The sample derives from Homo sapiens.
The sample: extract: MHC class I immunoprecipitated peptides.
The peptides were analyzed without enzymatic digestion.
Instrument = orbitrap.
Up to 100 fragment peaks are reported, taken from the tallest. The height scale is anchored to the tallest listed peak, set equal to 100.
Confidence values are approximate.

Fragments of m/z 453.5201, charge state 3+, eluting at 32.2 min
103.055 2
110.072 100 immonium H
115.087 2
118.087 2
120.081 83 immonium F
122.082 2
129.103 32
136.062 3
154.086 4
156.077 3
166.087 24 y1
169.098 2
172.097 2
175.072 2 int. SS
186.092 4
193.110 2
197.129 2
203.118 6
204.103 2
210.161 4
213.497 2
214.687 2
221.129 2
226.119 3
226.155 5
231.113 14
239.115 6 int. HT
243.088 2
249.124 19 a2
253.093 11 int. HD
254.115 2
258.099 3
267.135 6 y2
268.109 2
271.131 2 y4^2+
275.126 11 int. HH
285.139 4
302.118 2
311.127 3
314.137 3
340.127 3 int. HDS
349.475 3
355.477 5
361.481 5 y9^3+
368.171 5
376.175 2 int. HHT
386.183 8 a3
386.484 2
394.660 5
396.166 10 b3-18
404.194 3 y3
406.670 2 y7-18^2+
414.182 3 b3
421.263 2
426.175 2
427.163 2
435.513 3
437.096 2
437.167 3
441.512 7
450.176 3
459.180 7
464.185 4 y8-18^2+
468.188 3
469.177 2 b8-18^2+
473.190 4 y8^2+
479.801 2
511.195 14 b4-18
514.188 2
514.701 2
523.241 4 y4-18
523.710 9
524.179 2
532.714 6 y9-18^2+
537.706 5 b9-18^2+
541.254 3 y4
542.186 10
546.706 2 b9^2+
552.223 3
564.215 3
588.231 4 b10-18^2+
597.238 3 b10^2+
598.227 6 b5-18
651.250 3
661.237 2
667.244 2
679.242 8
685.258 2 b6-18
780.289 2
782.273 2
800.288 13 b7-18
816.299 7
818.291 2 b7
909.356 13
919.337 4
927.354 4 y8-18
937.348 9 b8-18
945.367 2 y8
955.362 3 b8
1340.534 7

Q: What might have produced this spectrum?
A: EFHDSSDHHTF
Match confidence: confident, 99%